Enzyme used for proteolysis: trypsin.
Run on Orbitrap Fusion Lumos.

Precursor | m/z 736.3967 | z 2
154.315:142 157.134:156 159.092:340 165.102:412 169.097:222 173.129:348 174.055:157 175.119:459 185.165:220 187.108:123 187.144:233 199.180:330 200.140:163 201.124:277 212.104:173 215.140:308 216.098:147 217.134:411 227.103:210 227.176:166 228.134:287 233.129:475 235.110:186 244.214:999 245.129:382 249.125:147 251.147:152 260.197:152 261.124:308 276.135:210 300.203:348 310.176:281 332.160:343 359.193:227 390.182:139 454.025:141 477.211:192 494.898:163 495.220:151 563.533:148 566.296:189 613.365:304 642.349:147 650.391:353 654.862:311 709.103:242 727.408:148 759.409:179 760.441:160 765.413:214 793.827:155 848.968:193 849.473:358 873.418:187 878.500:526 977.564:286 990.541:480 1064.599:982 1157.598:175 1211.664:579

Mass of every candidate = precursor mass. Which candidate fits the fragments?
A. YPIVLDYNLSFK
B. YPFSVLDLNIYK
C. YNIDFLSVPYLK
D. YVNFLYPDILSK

Candidate B, YPFSVLDLNIYK. Matched b and y ion counts: 3 for A, 10 for B, 2 for C and 1 for D.

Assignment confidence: confident
What each peak is: a2 = 233.129 | b2 = 261.124 | y2 = 310.176 | int. PFS = 332.160 | b3-H2O = 390.182 | b4-H2O = 477.211 | b4 = 495.220 | y5 = 650.391 | y11^2 = 654.862 | y6 = 765.413 | y7 = 878.500 | y8 = 977.564 | y9 = 1064.599 | y10 = 1211.664